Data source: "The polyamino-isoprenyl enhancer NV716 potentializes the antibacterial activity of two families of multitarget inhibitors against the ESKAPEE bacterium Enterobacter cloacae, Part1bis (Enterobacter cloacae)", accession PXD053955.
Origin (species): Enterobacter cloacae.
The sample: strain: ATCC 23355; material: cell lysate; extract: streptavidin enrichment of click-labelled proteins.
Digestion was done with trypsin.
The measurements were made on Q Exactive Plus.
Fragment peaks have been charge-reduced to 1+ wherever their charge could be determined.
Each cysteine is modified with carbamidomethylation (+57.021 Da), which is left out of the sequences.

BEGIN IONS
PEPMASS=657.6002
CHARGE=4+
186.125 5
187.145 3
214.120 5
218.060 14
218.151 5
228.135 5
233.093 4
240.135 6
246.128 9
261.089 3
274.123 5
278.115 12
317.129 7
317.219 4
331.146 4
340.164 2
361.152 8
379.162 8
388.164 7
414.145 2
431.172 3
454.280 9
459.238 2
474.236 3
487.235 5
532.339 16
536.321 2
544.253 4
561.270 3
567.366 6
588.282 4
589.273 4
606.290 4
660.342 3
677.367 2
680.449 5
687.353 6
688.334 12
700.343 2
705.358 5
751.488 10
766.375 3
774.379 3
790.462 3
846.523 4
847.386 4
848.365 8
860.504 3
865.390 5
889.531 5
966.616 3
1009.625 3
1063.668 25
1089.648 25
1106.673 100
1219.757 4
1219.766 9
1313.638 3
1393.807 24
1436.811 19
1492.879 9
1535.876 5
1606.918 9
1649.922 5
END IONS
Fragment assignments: 218.15 y2; 317.22 y3; 454.28 y4; 567.37 y5; 680.45 y6; 751.49 y7; 1009.63 y9; 1106.67 y10; 1219.76 y11; 1436.81 y13; 1535.88 y14; 1649.92 y15; 278.12 b2; 379.16 b3; 606.29 b6; 705.36 b7; 865.39 b8; 1089.65 y10-NH3; 261.09 b2-NH3; 361.15 b3-H2O; 474.24 b4-H2O; 588.28 b6-H2O; 687.35 b7-H2O; 688.33 b7-NH3; 847.39 b8-H2O; 848.37 b8-NH3; 677.37 a7; 186.13 int. NV-CO; 214.12 int. NV; 218.06 int. GC; 228.14 int. LN; 246.13 int. CL-CO; 274.12 int. CL; 317.13 int. GVC; 331.15 int. GCI; 388.16 int. CLN; 431.17 int. NVGC; 487.24 int. VCLN
Best hit: YNTLGGVCLNVGCIPSK[Carbamyl]ALLHVAK
Estimated probability: 75%
Could also be: something else (25%)
Measured neutral mass: 2626.372 Da